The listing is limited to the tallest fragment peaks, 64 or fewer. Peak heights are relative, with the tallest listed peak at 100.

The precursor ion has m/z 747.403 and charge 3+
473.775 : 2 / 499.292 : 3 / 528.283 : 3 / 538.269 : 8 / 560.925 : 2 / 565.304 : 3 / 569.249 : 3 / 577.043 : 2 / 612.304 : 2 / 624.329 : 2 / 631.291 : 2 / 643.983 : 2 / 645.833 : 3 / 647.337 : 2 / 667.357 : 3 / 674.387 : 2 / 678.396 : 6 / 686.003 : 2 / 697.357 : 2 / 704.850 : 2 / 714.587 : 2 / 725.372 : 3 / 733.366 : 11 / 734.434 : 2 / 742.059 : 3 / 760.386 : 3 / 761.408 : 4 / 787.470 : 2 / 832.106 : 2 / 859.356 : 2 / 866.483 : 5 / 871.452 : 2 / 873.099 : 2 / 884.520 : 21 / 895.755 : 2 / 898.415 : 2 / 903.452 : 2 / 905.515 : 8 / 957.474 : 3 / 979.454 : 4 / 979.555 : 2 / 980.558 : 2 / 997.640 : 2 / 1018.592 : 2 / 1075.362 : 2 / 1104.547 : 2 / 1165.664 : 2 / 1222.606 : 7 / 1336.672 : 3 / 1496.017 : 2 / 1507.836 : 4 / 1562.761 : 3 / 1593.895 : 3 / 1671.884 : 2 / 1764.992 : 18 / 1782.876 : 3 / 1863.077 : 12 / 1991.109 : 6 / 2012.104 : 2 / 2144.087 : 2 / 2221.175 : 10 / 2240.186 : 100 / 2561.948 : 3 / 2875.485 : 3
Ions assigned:
565.304,y5
678.396,y6
905.515,y8
1018.592,y9
1165.664,y10
1507.836,y14
2012.104,y18
733.366,b6
538.269,b10^2+
1222.606,b11
725.372,b13^2+
2240.186,parent
Shortlist:
1) DLRNPHPSSAFLNLIGFVSR, fairly high
Share of listed intensity explained: 47%
Cleavages seen: 8 of 19
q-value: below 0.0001
Source protein: Biliverdin reductase A (BLVRA, P53004)
Neutral mass: 2239.187 Da
Residues the ladder does not order: D1-L2, R3-H6, P7-A10, G16-R20

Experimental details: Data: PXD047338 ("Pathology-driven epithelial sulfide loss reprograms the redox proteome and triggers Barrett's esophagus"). Species: Homo sapiens. Sample conditions: material: esophageal biopsy. Proteins were proteolysed with trypsin. The data come from timsTOF Pro 2.